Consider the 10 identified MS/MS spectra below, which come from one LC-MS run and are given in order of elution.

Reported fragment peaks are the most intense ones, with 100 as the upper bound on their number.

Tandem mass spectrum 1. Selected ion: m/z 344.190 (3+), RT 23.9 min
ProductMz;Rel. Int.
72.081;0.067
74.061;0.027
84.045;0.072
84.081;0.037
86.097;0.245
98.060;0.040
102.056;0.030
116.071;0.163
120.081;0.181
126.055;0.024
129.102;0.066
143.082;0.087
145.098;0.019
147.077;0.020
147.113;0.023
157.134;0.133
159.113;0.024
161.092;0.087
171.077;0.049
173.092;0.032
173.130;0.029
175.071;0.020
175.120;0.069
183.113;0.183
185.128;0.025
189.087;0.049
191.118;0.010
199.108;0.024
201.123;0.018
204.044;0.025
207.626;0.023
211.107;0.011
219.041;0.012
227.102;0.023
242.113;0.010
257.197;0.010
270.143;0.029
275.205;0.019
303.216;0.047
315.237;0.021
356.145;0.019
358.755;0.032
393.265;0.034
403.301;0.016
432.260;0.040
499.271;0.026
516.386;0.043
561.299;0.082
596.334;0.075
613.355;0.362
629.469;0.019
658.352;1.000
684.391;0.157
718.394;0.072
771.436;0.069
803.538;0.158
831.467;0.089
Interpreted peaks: 74.06 [imm(T)], 84.05 [imm(E-H2O)], 84.08 [imm(K-NH3)], 86.10 [imm(L/I)], 102.06 [imm(E)], 145.10 [internal-TA-CO], 157.13 [internal-AL-CO], 161.09 [a2], 171.08 [b2-H2O], 173.09 [internal-TA], 175.12 [y1], 185.13 [internal-AL], 189.09 [b2], 199.11 [internal-PE-CO], 207.63 [y3-H2O++], 227.10 [internal-PE], 242.11 [b3-H2O], 303.22 [y2], 356.15 [internal-PEE], 432.26 [y3], 561.30 [y4], 658.35 [y5], 771.44 [y6]
Match: STALPEEKR
Confidence in the match: 99%
Elemental formula: C43H75N13O16 | Share of listed intensity explained: 50% | Taxon: Homo sapiens

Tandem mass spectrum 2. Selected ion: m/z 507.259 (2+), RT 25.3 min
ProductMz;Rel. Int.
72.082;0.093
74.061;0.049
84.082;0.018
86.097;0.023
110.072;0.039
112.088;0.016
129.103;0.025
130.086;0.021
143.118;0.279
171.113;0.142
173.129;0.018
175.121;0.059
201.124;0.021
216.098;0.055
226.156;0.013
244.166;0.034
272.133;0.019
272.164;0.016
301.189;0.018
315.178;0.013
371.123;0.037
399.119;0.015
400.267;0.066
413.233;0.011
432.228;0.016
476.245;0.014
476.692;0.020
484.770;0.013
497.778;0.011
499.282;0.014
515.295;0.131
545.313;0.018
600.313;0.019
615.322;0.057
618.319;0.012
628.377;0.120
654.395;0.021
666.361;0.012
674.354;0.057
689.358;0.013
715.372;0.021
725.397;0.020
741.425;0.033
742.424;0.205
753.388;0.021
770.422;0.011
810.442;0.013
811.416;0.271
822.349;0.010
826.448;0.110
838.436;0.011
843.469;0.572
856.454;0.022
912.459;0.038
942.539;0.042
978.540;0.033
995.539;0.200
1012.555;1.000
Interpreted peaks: 74.06 [a1], 84.08 [imm(K-NH3)], 86.10 [imm(L/I)], 110.07 [imm(H)], 129.10 [y1-H2O], 130.09 [y1-NH3], 226.16 [y2-H2O], 244.17 [y2], 301.19 [y3], 432.23 [y4], 545.31 [y5], 674.35 [y6], 811.42 [y7], 912.46 [y8]
Match: TTHEIMGPK
Confidence in the match: 90%
Elemental formula: C43H72N12O14S | Share of listed intensity explained: 15% | Taxon: Homo sapiens
Likely also present: AVTNIDRPK, charge 2, m/z 507.29; its peaks: 171.11 [b2], 400.27 [y3], 515.30 [y4], 628.38 [y5], 742.42 [y6], 770.42 [b7], 843.47 [y7], 942.54 [y8]

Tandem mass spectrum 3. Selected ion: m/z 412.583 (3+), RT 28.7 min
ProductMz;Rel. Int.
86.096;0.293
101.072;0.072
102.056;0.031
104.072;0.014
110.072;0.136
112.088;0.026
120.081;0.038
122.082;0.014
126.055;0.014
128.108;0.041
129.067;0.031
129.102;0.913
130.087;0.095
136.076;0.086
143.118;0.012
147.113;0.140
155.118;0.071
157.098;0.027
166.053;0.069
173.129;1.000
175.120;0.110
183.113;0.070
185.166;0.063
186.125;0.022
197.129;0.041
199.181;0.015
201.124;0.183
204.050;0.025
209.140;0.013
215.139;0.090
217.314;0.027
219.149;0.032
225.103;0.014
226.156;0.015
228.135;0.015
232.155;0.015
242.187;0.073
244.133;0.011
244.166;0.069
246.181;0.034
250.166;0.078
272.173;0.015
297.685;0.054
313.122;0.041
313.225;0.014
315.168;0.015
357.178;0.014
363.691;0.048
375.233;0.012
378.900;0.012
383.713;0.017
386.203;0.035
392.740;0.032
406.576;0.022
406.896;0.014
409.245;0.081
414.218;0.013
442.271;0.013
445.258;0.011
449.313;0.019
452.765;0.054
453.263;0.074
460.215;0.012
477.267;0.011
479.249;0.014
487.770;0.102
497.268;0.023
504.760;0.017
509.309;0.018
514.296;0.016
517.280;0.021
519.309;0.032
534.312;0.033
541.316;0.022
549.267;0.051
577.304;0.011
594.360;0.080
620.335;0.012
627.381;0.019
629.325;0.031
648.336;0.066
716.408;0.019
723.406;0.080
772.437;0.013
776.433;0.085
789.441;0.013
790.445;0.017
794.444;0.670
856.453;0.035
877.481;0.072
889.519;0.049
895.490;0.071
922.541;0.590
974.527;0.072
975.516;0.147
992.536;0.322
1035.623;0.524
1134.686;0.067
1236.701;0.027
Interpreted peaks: 86.10 [imm(L/I)], 102.06 [imm(E)], 129.10 [y1-H2O], 130.09 [y1-NH3], 136.08 [imm(Y)], 147.11 [y1], 173.13 [a2], 183.11 [b2-H2O], 186.13 [internal-GK], 201.12 [b2], 242.19 [internal-IK], 246.18 [y2], 297.69 [y5++], 313.23 [internal-IKA], 315.17 [internal-EGK], 378.90 [y10+++], 386.20 [internal-KAEG], 406.58 [precursor-H2O+++], 409.25 [y3], 452.77 [y8-H2O++], 453.26 [y8-NH3++], 509.31 [y9-H2O++], 594.36 [y5], 723.41 [y6], 776.43 [y7-H2O], 794.44 [y7], 922.54 [y8], 1035.62 [y9], 1134.69 [y10]
Match: TVIKAEGKYVK
Confidence in the match: 99%
Elemental formula: C57H98N14O16 | Share of listed intensity explained: 66% | Taxon: Homo sapiens

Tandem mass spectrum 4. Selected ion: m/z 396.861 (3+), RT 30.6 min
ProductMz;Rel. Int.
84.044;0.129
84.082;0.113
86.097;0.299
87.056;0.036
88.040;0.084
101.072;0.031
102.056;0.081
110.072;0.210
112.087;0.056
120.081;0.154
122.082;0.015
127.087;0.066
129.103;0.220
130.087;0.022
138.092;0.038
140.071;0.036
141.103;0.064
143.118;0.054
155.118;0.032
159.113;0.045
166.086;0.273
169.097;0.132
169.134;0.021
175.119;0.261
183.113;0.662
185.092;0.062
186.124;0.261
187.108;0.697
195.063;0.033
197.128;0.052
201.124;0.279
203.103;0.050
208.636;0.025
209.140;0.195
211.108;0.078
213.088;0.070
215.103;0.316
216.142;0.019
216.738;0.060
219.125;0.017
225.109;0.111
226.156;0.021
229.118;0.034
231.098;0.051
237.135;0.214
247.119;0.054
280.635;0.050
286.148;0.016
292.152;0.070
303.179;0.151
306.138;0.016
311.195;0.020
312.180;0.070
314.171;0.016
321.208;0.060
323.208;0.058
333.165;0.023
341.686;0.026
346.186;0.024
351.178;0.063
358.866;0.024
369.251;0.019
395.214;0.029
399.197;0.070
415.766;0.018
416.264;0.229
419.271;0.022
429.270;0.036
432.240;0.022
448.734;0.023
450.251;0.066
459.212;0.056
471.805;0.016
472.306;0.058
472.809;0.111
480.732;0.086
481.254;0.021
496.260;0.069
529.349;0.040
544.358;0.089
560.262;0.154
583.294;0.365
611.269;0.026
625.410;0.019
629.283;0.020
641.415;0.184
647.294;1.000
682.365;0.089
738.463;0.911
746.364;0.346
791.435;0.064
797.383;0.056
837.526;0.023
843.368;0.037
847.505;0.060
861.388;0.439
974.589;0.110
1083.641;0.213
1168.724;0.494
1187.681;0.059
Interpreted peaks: 84.04 [imm(E-H2O)], 88.04 [imm(D)], 102.06 [a1], 110.07 [imm(H)], 112.09 [imm(R-NH3)], 175.12 [y1], 201.12 [a2], 211.11 [b2-H2O], 229.12 [b2], 280.64 [y4++], 312.18 [y2], 314.17 [internal-VVD], 395.21 [y3-CH4SO], 448.73 [y8-CH4SO++], 459.21 [y3], 480.73 [y8++], 496.26 [y4-CH4SO], 560.26 [y4], 583.29 [y5-CH4SO], 629.28 [y5-H2O], 647.29 [y5], 682.37 [y6-CH4SO], 746.36 [y6], 861.39 [y7]
Match: EVVDVSTM(ox)HR
Confidence in the match: 99%
Elemental formula: C48H81N15O18S | Share of listed intensity explained: 33% | Taxon: Homo sapiens

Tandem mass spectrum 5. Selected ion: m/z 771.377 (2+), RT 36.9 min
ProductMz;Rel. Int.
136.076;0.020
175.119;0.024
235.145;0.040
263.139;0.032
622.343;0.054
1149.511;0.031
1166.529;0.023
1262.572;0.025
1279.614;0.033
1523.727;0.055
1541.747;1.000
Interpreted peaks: 136.08 [imm(Y)], 175.12 [y1], 235.15 [a2], 263.14 [b2], 622.34 [y5], 1149.51 [y11-NH3], 1166.53 [y11], 1279.61 [y12], 1541.75 [precursor]
Match: YVIGGSNNDAGYRR
Confidence in the match: 90%
Elemental formula: C65H100N22O22 | Share of listed intensity explained: 94% | Taxon: Homo sapiens

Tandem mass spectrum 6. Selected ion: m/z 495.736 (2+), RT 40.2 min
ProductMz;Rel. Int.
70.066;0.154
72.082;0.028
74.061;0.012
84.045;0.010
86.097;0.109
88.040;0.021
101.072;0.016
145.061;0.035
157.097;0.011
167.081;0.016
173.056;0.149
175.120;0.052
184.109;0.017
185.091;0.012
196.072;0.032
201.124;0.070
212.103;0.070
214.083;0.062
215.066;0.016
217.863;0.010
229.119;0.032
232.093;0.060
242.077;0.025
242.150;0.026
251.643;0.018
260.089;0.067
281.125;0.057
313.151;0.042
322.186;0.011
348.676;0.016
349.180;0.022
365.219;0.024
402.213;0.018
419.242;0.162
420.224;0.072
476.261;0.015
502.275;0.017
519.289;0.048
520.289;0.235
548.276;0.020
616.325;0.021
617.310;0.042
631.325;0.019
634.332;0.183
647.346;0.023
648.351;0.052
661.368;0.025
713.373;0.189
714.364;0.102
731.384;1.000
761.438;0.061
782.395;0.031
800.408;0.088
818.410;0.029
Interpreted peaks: 70.07 [imm(P)], 74.06 [imm(T)], 88.04 [a1], 145.06 [a2], 157.10 [internal-SP-CO], 167.08 [internal-SP-H2O], 173.06 [b2], 175.12 [y1], 184.11 [internal-PN-CO], 185.09 [internal-SP], 212.10 [internal-PN], 232.09 [a3], 242.08 [b3-H2O], 251.64 [y4-H2O++], 260.09 [b3], 313.15 [internal-PNT], 322.19 [y2], 402.21 [y3-NH3], 419.24 [y3], 502.28 [y4-H2O], 520.29 [y4], 616.33 [y5-H2O], 617.31 [y5-NH3], 634.33 [y5], 713.37 [y6-H2O], 714.36 [y6-NH3], 731.38 [y6], 800.41 [y7-H2O], 818.41 [y7]
Match: DGSPNTPFR
Confidence in the match: 99%
Elemental formula: C42H63N13O15 | Share of listed intensity explained: 76% | Taxon: Homo sapiens

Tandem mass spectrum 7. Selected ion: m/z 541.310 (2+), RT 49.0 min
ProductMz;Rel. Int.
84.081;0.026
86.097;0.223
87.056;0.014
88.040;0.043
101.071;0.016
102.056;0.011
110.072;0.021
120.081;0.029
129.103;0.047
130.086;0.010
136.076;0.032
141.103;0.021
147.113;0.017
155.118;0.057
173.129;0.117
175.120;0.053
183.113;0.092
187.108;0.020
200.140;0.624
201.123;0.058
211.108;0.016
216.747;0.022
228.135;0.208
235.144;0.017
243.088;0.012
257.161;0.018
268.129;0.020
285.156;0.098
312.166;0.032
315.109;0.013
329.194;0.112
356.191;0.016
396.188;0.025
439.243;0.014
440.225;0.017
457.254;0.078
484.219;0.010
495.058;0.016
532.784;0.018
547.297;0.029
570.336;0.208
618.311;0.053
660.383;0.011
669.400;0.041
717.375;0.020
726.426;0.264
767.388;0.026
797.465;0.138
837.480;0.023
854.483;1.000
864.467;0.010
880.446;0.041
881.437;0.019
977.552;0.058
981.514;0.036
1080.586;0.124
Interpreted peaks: 86.10 [imm(L/I)], 87.06 [a1], 101.07 [imm(Q)], 175.12 [y1], 200.14 [a2], 211.11 [b2-NH3], 228.14 [b2], 257.16 [a3], 268.13 [b3-NH3], 285.16 [b3], 312.17 [y3-NH3], 329.19 [y3], 356.19 [b4], 396.19 [b5-NH3], 439.24 [y4-H2O], 440.23 [y4-NH3], 457.25 [y4], 570.34 [y5], 669.40 [y6], 726.43 [y7], 797.47 [y8], 854.48 [y9]
Match: NIGAGVIQPGR
Confidence in the match: 99%
Elemental formula: C46H80N16O14 | Share of listed intensity explained: 74% | Taxon: Homo sapiens

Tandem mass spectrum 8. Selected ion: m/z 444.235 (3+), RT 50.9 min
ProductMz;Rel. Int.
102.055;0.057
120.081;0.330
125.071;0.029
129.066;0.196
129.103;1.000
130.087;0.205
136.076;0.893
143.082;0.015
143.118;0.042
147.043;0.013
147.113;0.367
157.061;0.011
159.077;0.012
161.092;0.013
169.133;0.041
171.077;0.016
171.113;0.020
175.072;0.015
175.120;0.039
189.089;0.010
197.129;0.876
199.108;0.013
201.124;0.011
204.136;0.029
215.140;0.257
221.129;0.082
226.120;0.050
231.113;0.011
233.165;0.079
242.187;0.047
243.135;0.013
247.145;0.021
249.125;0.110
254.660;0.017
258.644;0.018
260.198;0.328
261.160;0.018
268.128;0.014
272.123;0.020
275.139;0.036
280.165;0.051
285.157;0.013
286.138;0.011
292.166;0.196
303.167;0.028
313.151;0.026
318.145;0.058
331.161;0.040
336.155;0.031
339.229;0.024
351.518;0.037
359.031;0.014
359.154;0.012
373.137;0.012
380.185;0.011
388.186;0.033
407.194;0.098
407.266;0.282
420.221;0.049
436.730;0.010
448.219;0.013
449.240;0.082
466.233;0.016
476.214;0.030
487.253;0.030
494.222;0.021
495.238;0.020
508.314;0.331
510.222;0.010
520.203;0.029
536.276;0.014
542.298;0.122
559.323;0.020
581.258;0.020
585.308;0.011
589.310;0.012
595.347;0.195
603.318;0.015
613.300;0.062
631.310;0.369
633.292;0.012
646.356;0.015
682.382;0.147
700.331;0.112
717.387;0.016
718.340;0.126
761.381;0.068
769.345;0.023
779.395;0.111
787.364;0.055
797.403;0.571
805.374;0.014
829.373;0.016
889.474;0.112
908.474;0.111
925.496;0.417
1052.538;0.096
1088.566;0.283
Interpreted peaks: 102.06 [a1], 120.08 [imm(F)], 129.10 [y1-H2O], 130.09 [y1-NH3], 136.08 [imm(Y)], 147.11 [y1], 157.06 [internal-SS-H2O], 161.09 [internal-ST-CO], 171.08 [internal-ST-H2O], 175.07 [internal-SS], 189.09 [internal-ST], 204.14 [y3++], 215.14 [a2], 221.13 [internal-TF-CO], 231.11 [internal-TF-H2O], 233.17 [internal-FL-CO], 242.19 [y2-H2O], 243.14 [b2], 249.13 [internal-TF], 254.66 [y4++], 258.64 [b4-H2O++], 260.20 [y2], 261.16 [internal-FL], 292.17 [internal-YK], 313.15 [internal-KDS-H2O], 318.15 [internal-STF-H2O], 331.16 [internal-KDS], 336.16 [internal-STF], 388.19 [b3-H2O], 407.19 [internal-YKD], 407.27 [y3], 449.24 [internal-STFL], 494.22 [internal-YKDS], 508.31 [y4], 536.28 [y9-NH3++], 595.35 [y5], 631.31 [b5-H2O], 682.38 [y6], 718.34 [b6-H2O], 779.40 [y7-H2O], 797.40 [y7], 805.37 [b7-H2O], 908.47 [y8-NH3], 925.50 [y8], 1088.57 [y9]
Match: EIYKDSSTFLK
Confidence in the match: 99%
Elemental formula: C61H95N13O20 | Share of listed intensity explained: 74% | Taxon: Homo sapiens

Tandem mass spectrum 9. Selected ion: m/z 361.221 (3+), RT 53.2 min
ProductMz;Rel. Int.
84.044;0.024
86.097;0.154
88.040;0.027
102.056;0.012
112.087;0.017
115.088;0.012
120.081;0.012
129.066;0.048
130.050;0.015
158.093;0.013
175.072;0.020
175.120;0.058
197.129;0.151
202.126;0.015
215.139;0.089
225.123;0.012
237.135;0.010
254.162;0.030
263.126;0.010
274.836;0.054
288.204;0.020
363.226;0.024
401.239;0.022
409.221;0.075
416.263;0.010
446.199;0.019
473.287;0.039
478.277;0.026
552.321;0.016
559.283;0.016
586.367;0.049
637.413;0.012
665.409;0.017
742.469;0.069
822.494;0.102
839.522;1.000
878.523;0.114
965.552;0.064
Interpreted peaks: 84.04 [imm(E-H2O)], 86.10 [imm(L/I)], 102.06 [a1], 112.09 [imm(R-NH3)], 158.09 [y1-NH3], 175.12 [y1], 215.14 [a2], 225.12 [b2-H2O], 254.16 [internal-PR], 288.20 [y2], 363.23 [y6-NH3++], 416.26 [y3], 473.29 [y4], 478.28 [b4-H2O], 586.37 [y5], 665.41 [internal-PRLGQL], 742.47 [y6], 822.49 [y7-NH3], 839.52 [y7]
Match: EIPRLGQLR
Confidence in the match: 99%
Elemental formula: C47H84N16O13 | Share of listed intensity explained: 71% | Taxon: Homo sapiens

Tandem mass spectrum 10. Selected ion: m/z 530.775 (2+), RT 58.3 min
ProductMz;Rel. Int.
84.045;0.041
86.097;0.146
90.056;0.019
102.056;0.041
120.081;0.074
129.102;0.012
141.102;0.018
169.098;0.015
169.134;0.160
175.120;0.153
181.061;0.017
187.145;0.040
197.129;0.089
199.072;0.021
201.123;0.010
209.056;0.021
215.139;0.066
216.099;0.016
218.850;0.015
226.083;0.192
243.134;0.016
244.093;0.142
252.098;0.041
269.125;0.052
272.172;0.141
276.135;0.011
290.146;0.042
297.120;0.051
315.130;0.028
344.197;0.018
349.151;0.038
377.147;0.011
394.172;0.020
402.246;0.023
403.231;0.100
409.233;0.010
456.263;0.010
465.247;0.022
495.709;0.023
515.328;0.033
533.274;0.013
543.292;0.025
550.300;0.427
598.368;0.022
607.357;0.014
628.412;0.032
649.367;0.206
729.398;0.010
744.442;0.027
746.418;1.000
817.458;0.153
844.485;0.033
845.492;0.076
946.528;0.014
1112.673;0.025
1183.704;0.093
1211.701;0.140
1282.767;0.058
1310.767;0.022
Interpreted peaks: 84.05 [imm(E-H2O)], 86.10 [imm(L/I)], 102.06 [a1], 120.08 [imm(F)], 141.10 [internal-AP-CO], 169.10 [internal-AP], 169.13 [internal-PV-CO], 175.12 [y1], 197.13 [internal-PV], 216.10 [a2], 226.08 [b2-H2O], 244.09 [b2], 290.15 [y2], 297.12 [b3-H2O], 315.13 [b3], 344.20 [internal-PVF], 394.17 [b4-H2O], 403.23 [y3], 409.23 [y7++], 533.27 [y4-NH3], 550.30 [y4], 649.37 [y5], 729.40 [y6-NH3], 746.42 [y6], 817.46 [y7]
Match: ENAPVFLDR
Confidence in the match: 99%
Elemental formula: C47H73N13O15 | Share of listed intensity explained: 72% | Taxon: Homo sapiens

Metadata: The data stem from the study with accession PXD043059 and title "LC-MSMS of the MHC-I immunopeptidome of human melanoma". Origin (species): Homo sapiens. Was there a digestion step? No, the peptides were measured without protease treatment. The peptides were measured on orbitrap.